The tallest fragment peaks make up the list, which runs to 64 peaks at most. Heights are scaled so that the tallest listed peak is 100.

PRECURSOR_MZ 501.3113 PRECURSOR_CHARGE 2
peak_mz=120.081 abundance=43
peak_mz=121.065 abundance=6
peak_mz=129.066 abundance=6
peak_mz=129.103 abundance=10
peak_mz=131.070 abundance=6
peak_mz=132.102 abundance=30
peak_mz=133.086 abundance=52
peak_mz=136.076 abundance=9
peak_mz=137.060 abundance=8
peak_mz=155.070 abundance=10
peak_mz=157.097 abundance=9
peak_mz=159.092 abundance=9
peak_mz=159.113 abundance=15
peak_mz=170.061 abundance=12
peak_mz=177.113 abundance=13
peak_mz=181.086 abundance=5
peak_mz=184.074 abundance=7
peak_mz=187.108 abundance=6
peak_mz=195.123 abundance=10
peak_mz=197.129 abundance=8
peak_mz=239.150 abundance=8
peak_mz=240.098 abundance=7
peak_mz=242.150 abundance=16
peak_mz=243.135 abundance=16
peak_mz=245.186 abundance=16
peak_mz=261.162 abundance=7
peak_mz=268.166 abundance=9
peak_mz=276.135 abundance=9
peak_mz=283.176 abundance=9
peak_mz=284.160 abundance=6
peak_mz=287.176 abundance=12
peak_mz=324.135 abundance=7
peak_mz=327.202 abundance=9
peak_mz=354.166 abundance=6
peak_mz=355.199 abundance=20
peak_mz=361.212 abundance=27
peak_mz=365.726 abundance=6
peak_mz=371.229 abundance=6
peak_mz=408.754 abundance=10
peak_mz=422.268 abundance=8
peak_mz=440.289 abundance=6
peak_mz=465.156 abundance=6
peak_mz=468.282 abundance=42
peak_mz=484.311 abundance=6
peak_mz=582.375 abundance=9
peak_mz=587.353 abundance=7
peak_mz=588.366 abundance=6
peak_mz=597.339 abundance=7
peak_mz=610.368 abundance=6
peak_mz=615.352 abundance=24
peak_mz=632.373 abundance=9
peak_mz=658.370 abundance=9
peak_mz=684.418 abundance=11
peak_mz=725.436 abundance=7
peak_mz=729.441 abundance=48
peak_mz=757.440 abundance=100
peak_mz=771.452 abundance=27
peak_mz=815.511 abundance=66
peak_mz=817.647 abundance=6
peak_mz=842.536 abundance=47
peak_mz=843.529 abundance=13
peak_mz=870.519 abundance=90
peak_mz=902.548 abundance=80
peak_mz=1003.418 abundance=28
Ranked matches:
1) VSGPRLFLL (prob. 0.99)
Modified residues: none | Chemical formula: C48H80N12O11 | Calculated monoisotopic mass: 1000.6070 Da | Precursor error: +1.1 ppm | Bond coverage: 5 of 8 | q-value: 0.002 | Measured neutral mass: 1000.608 Da
Matched peaks:
imm(F) 120.08
y1 132.10
a2 159.11
b2 187.11
y2 245.19
a6 582.38
b6 610.37
a7 729.44
b7 757.44
y7 815.51
b8 870.52
y8 902.55

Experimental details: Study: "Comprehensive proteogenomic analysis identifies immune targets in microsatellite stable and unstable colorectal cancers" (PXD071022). Taxonomy: Homo sapiens. Experimental condition: material: primary tumor tissue (colon); clinical group: mucinous adenocarcinoma; extract: HLA class I peptides (W6/32 immunoprecipitation). Prep note: protease digestion skipped. MS instrument: Orbitrap Ascend.